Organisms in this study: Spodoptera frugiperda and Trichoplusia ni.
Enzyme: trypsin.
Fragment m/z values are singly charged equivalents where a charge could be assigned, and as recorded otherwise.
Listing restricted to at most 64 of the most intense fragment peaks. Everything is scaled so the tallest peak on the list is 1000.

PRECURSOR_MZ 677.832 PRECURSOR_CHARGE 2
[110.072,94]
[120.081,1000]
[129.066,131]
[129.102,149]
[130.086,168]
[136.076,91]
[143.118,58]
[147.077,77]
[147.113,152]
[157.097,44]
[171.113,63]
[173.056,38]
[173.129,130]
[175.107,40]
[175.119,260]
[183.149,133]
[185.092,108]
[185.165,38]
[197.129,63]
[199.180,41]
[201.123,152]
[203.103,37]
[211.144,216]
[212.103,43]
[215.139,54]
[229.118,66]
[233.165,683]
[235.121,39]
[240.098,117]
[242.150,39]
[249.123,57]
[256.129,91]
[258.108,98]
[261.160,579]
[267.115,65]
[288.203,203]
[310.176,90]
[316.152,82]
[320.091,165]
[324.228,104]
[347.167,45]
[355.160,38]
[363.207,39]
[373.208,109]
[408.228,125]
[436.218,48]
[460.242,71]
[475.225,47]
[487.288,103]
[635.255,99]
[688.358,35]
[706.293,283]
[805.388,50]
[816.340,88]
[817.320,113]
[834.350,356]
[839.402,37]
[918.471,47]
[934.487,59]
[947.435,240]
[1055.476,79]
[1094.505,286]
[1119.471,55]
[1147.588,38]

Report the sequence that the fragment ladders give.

The 2+ precursor ion, m/z 677.832, has neutral mass 1353.649 Da.

From the C-terminus, the y series, with water plus one proton (19.018) as its origin:
y1 175.119: +156.101 = R
y3 347.167: +172.048 = maybe D + G; order not shown
y4 475.225: +128.058 = Q
y5 635.255: +160.030 = C(+57.02)
y6 706.293: +71.038 = A
y7 834.350: +128.057 = Q
y8 947.435: +113.085 = L/I
y9 1094.505: +147.070 = F
Step from the final y ion to the whole peptide (MH+): 260.15 = maybe F + L/I; order not shown

Reading the b ions from the N-terminus, with a proton (1.007) as the start:
b2 261.160: +260.153 = maybe F + L/I; order not shown
b3 408.228: +147.068 = F

Partial sequence: <gap 260.153>FLQAC[Carbamidomethyl]Q<gap 172.048>R. Read L as L or I.

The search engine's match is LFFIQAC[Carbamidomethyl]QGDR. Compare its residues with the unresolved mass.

Gap 260.153 -> LF (260.152)
Gap 172.048 -> GD (172.048)
The whole peptide comes to 1353.650 Da, against 1353.649 measured.

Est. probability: 0.99
Marked peaks:
ion	m/z
F immonium	120.081
int. GD	173.056
y1	175.119
a2	233.165
int. IQ	242.150
b2	261.160
y3	347.167
b3	408.228
y4	475.225
y5	635.255
y6	706.293
y7-H2O	816.340
y7-NH3	817.320
y7	834.350
y8	947.435
y9	1094.505